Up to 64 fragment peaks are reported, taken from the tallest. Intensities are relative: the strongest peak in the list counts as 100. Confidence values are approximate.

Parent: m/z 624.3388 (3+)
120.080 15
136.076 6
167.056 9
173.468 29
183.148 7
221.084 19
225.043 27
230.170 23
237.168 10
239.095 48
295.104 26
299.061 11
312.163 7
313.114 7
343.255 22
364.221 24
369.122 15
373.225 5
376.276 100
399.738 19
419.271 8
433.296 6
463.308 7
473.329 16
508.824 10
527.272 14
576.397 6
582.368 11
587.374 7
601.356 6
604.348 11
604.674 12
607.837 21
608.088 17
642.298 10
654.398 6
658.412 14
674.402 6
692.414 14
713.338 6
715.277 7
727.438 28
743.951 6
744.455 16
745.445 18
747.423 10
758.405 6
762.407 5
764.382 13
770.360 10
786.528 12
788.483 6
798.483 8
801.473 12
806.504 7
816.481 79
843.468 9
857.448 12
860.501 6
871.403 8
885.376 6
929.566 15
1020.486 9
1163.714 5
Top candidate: (+229.16)-LPFASALATGADC(+47.98)K(+229.16)
Est. probability: 90%
Modifications: a TMT 6/10/11-plex tag on the N-terminus, trioxidation on C13 and a TMT 6/10/11-plex tag on K14
Chemical formula: C76[13C]8H137N17[15N]2O26S
Monoisotopic mass: 1869.9912 Da
Precursor error: +1.8 ppm
Intensity explained: 39%
Bonds covered: 12 of 13
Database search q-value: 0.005
Neutral mass: 1869.995 Da
Order not shown by the fragments: P2-F3
Peak annotations:
imm(F): 120.080
tag ion: 230.170
b1: 343.255
y1: 376.276
y2: 527.272
b3: 587.374
y3: 642.298
b4: 658.412
y4: 713.338
b5-18: 727.438
b5: 745.445
y5: 770.360
a6: 788.483
b6: 816.481
y6: 871.403
b7: 929.566

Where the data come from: The sample comes from Chlamydomonas reinhardtii. Recorded for this sample: material: extracellular vesicles from culture medium. Digestion enzyme: trypsin. MS2 spectra: HCD, acquired on Orbitrap Fusion.